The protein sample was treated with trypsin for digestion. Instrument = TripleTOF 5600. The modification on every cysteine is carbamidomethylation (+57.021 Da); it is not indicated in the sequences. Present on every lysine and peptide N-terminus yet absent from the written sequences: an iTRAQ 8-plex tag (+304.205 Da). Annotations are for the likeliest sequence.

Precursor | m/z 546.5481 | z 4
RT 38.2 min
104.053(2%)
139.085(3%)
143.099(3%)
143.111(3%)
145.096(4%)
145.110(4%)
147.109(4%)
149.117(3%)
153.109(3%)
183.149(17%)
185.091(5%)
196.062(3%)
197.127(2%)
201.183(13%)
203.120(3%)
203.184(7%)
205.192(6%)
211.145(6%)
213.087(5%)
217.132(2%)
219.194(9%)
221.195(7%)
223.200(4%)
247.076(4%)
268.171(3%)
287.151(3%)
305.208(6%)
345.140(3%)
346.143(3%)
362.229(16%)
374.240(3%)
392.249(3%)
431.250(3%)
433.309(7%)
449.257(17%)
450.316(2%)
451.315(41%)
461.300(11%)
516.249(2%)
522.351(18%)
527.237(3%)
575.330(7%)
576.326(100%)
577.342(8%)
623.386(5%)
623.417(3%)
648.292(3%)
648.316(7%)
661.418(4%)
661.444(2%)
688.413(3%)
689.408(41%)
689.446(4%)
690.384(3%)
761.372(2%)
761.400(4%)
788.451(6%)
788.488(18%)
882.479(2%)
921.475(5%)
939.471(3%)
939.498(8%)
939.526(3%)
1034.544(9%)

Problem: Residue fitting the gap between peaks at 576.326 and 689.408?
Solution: Spacing 113.082 -> leucine or isoleucine (L/I), residue mass 113.084.

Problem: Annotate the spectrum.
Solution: imm(M) (104.05) | PL-CO internal (183.15) | DP-CO internal (185.09) | PL internal (211.15) | DP internal (213.09) | tag ion (305.21) | VMD internal (346.14) | b1 (362.23) | a2 (433.31) | y1 (451.32) | b2 (461.30) | y2 (522.35) | b3 (576.33) | a4 (661.42) | b4 (689.41) | y6 (882.48) | y7 (939.50) | b7 (1034.54)

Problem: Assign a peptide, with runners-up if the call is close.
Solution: GVDIVMDPLGGSDTAK (0.99)

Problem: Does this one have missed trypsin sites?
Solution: Zero.